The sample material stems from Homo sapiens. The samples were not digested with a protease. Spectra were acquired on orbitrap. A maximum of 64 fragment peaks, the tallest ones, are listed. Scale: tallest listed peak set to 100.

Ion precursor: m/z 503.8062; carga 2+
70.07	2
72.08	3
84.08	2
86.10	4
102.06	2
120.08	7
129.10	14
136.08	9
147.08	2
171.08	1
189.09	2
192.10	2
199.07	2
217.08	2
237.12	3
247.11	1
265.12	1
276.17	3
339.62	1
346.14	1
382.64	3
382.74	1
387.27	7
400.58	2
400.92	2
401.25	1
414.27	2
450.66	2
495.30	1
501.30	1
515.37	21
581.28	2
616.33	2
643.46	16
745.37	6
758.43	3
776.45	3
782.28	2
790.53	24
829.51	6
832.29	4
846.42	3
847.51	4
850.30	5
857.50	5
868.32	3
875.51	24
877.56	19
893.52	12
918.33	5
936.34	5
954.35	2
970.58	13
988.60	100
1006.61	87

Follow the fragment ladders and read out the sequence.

Charge 2+ and m/z 503.8062 put the neutral mass of the precursor at 1005.598 Da.

The y series is read from the C-terminus and starts from water plus a proton (19.018):
y(n) 387.27: +368.25 = residues left unassigned
y(n) 515.37: +128.10 = K
y(n) 643.46: +128.09 = K
y(n) 790.53: +147.07 = F
y(n) 877.56: +87.03 = S
Subtract the last y ion from the whole peptide (MH+): 129.05 = E

b ladder, read from the N-terminal end, beginning with a proton (1.007):
b2 217.08: +216.07 = a gap consistent with D + T, or E + S
b(n) 776.45: +559.37 = residues left unassigned
b(n) 875.51: +99.06 = V
Gap between the last b ion and the whole peptide (MH+, less water): 113.08 = L/I

Across the two ladders, b 776.45 to the complement of y 387.27: 156.11 = R

This spectrum was matched to ESFKKRVI, which has a computed mass of 1005.597 Da. Caveat: nothing in these steps tells L from I.

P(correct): 99%
Interpreted peaks: 72.08 -> imm(V), 84.08 -> imm(K-NH3), 86.10 -> imm(L/I), 102.06 -> a1+, 120.08 -> imm(F), 189.09 -> a2+, 199.07 -> b2-H2O+, 217.08 -> b2+, 346.14 -> b3-H2O+, 387.27 -> y3+, 515.37 -> y4+, 643.46 -> y5+, 758.43 -> b6-H2O+, 776.45 -> b6+, 790.53 -> y6+, 847.51 -> a7+, 857.50 -> b7-H2O+, 875.51 -> b7+, 877.56 -> y7+, 1006.61 -> parent+